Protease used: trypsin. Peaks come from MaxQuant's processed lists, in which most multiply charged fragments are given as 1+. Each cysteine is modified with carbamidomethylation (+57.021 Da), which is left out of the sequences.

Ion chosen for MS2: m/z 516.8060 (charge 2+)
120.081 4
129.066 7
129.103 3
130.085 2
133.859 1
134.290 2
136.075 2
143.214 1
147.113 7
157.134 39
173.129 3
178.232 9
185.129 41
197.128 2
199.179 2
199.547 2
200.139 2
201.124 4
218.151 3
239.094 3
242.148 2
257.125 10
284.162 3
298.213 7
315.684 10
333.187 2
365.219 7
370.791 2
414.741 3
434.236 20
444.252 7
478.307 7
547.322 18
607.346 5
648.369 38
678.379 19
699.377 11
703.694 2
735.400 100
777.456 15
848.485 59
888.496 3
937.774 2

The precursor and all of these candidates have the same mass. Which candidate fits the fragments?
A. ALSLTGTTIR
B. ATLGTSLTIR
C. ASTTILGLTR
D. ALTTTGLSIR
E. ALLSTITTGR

ALLSTITTGR, option E. For the b and y ions, the match counts are 4 for A, 1 for B, 0 for C, 2 for D and 8 for E.

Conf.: 99%
Labelled peaks: y7 = 735.400; y8 = 848.485; b2 = 185.129; a2 = 157.134; y6 = 648.369; y4 = 434.236; y5 = 547.322; y6-H2O^2+ = 315.684; b3 = 298.213; int LS = 201.124; int LS-CO = 173.129; y3 = 333.187